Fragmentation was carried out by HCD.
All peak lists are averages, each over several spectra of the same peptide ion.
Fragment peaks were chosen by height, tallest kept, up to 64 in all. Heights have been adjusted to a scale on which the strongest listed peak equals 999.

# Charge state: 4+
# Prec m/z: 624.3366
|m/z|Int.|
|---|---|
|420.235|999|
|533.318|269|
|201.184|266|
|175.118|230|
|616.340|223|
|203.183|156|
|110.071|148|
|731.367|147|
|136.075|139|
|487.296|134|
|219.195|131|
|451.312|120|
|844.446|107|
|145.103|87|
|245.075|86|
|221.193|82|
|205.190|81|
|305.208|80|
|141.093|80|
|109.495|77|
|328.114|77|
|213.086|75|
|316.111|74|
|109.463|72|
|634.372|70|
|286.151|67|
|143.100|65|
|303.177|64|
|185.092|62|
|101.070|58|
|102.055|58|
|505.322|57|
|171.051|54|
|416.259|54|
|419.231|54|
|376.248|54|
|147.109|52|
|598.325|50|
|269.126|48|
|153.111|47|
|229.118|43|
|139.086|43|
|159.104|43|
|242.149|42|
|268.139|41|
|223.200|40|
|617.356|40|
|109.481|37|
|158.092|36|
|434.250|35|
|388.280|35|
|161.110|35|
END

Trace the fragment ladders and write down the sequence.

The precursor is at m/z 624.3366, its charge is 4+, and its neutral mass is 2493.317 Da.

y ions, from the C-terminus, starting at water plus a proton (19.018):
y1 175.118: +156.100 = R
y2 303.177: +128.059 = Q
y3 416.259: +113.082 = L/I
y4 487.296: +71.037 = A
y5 616.340: +129.044 = E
y6 731.367: +115.027 = D
y7 844.446: +113.079 = L/I
From the last y ion up to MH+: 1649.88 = unidentified residues

Reading the b ions from the N-terminus, with a proton (1.007) as the start:
b1 420.235: +419.228 = D with the terminal +304.21
b2 533.318: +113.083 = L/I
b3 634.372: +101.054 = T

Joining the ladders at b 634.372 and y 844.446: 1016.51 = unidentified residues

From these steps alone: [+304.2054]-DLT(1016.51 Da)LDEALQR. L is written for L/I.

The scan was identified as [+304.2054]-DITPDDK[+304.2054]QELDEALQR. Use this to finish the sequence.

1016.51 Da is PDDK[+304.2054]QE, whose residues add up to 1016.508.
Its calculated mass is 2493.317 Da, and the precursor gives 2493.317.

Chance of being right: 0.99
Labelled peaks:
Q immonium: 101.070
E immonium: 102.055
y1-NH3: 158.092
y1: 175.118
PD-CO internal: 185.092
PD internal: 213.086
LD internal: 229.118
LQ internal: 242.149
DE internal: 245.075
y2-NH3: 286.151
y2: 303.177
whole tag: 305.208
DEA internal: 316.111
PDD internal: 328.114
y3: 416.259
b1: 420.235
y4: 487.296
a2: 505.322
b2: 533.318
y5-H2O: 598.325
y5: 616.340
b3: 634.372
y6: 731.367
y7: 844.446